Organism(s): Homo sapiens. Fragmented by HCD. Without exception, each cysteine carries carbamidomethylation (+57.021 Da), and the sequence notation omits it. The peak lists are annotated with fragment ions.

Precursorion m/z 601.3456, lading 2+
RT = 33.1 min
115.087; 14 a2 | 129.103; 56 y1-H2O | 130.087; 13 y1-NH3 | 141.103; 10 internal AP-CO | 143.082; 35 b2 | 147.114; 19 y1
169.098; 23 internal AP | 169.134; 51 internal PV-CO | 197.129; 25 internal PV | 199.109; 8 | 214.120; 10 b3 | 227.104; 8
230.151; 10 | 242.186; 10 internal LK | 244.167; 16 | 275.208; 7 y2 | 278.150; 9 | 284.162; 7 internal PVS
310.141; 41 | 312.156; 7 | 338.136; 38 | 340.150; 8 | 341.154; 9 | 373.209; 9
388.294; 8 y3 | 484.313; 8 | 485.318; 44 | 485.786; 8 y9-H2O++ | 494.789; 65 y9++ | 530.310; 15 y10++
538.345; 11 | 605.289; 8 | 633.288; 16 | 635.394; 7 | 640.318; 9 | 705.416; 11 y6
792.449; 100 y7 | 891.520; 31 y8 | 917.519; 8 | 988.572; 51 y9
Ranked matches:
- AAAPVSTSELKK [0.99]
Molecular formula: C52H92N14O18; Theoretical neutral mass: 1200.6714 Da; Intensity explained: 68%; Neutral mass: 1200.677 Da; Residues whose order the peaks leave open: T7-E9